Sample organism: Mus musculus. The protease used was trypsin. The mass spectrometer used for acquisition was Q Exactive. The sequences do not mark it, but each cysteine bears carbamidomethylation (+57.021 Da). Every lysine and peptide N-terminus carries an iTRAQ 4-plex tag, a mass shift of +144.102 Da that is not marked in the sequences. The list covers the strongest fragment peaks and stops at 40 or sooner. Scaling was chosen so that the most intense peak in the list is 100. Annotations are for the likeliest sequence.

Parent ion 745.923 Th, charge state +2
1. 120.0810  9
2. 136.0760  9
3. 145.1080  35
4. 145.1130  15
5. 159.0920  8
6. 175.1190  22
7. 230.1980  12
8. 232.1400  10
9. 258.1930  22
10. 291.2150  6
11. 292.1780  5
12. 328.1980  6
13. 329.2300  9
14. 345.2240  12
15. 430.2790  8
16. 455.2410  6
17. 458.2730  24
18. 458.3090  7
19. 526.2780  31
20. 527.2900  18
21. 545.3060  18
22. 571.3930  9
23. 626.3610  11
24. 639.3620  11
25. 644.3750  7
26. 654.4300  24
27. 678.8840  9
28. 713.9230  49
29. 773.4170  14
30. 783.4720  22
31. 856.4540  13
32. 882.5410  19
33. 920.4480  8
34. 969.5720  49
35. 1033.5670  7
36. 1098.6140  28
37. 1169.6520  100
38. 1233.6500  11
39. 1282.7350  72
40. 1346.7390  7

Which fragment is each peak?
175.1190 [y1 +R]; 232.1400 [y2 +G]; 345.2240 [y3 +L]; 458.3090 [y4 +I]; 571.3930 [y5 +L]; 1033.5670 [y9]; 1233.6500 [y11 +AE]; 258.1930 [b1 +I]; 329.2300 [b2 +A]; 458.2730 [b3 +E]; 545.3060 [b4 +S]; 644.3750 [b5 +V]; 773.4170 [b6 +E]; 920.4480 [b7 +M[+15.9949]]; 328.1980 [y3-NH3]; 654.4300 [y6-CH4SO]; 783.4720 [y7-CH4SO]; 882.5410 [y8-CH4SO]; 969.5720 [y9-CH4SO]; 1098.6140 [y10-CH4SO]; 1169.6520 [y11-CH4SO]; 527.2900 [b4-H2O]; 626.3610 [b5-H2O]; 856.4540 [b7-CH4SO]; 230.1980 [a1]; 430.2790 [a3]; 713.9230 [prec-CH4SO²⁺]; 145.1080 [intact tag]

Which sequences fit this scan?
IAESVEM[+15.9949]LILGR
Certainty: near certain, 99%